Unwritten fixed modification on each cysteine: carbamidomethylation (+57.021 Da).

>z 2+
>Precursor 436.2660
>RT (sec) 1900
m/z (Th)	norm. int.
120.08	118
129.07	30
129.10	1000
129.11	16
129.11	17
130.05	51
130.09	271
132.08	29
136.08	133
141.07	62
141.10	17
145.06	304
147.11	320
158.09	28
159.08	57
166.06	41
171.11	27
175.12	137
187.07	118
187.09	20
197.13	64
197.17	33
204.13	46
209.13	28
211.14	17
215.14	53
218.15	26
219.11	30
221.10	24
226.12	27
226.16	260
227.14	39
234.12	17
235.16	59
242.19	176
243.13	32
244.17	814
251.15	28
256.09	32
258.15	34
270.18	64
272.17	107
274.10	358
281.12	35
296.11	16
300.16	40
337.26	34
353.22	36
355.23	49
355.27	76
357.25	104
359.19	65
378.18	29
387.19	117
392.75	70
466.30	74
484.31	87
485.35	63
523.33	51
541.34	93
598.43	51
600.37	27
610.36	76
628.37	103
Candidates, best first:
* SGEIKIPK (0.99)
Monoisotopic mass: 870.5175 Da
Cleavages seen: 7 of 7
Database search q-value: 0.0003
Protein: Phosphatase/nucleotidase (TDE_0870, Q73PC9)
Residues: 607-614
Residues whose order the peaks leave open: none
Peak assignments: y1 147.11, y2 244.17, y3 357.25, y4 485.35, y5 598.43, y7++ 392.75, b2 145.06, b3 274.10, b4 387.19, b5++ 258.15, b6 628.37, y1-H2O 129.10, y1-NH3 130.09, y2-H2O 226.16, y2-NH3 227.14, y6-H2O++ 355.23, b3-H2O 256.09, b6-H2O 610.36, a4 359.19, a6 600.37, internal GE-CO 159.08, internal GE 187.07, internal IP 211.14, internal EI-CO 215.14, internal IK 242.19, internal EI 243.13, internal GEI 300.16, internal IKI 355.27, internal EIKI 484.31

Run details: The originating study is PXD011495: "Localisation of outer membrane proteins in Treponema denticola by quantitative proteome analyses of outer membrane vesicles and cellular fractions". Origin (species): Treponema denticola ATCC 35405. Recorded for this sample: strain: ATCC 35405. Proteolysis: trypsin. Spectra from Q Exactive, fragmentation method HCD.